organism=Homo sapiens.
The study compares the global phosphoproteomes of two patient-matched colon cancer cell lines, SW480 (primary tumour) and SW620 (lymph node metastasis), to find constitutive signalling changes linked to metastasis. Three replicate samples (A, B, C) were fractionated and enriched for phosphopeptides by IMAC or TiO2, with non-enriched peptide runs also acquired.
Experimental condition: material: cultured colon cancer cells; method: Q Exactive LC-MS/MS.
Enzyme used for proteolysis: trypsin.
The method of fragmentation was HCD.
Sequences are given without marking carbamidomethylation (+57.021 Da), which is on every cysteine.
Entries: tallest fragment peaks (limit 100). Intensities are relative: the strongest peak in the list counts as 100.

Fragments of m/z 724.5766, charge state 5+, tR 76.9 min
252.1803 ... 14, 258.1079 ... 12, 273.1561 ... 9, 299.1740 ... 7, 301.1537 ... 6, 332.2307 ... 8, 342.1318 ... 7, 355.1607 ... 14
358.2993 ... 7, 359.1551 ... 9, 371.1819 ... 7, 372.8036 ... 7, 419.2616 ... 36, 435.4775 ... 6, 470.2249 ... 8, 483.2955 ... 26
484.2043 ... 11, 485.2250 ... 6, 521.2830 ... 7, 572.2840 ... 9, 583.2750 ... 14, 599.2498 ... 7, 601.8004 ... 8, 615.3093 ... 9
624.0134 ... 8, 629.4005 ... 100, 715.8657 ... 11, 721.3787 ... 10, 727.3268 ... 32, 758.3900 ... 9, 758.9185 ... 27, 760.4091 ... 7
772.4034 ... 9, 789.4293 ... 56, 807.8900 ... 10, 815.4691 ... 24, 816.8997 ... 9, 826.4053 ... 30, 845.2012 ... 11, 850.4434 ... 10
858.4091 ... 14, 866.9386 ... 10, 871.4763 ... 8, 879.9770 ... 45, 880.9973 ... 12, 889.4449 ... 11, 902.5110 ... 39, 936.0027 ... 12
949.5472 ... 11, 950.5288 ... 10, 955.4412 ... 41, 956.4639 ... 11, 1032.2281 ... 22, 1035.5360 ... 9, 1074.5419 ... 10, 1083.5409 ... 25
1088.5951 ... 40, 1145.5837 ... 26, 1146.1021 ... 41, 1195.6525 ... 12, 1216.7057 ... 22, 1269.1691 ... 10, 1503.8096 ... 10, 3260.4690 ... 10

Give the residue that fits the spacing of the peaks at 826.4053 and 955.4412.
Difference 129.0359, in line with glutamate (E) (residue mass 129.0426).

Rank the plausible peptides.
{"KDPEQEVEKFVTSNTQELGKDKWLCPLSGKK": "very high, 99%"}

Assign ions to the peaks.
y3 +GKK (332.2307), y4 +S (419.2616), y6 +PL (629.4005), y7 +C (789.4293), y8 +L (902.5110), y9 +W (1088.5951), y10 +K (1216.7057), y13^2+ +GKD (758.9185), y14^2+ +L (815.4691), y15^2+ +E (879.9770), y20^2+ (1145.5837), b4 (470.2249), b6 +QE (727.3268), b7 +V (826.4053), b8 +E (955.4412), b9 +K (1083.5409), b12^2+ +FVT (715.8657), b15^2+ +SNT (866.9386), y7-NH3 (772.4034), y15-NH3^2+ (871.4763), b6-H2O^2+ (355.1607), b14-NH3^2+ (807.8900), b15-NH3^2+ (858.4091), internal EQ (258.1079), internal SGK (273.1561), internal GKD (301.1537), internal DPE (342.1318), internal TQE (359.1551), internal PLSGK (483.2955), internal PEQE (484.2043), internal PEQEV (583.2750)

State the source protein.
Serrate RNA effector molecule homolog (SRRT, Q9BXP5), residues 691 to 721.

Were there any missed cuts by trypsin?
Uncut after K1, K9, K20, K22 and K30; total 5.

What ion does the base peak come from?
m/z: 629.4005 | Ion: y6 | Description: the last 6 residues (PLSGKK), charge 1+

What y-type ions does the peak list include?
y3, y4, y6, y7, y8, y9, y10, y13, y14, y15 and y20.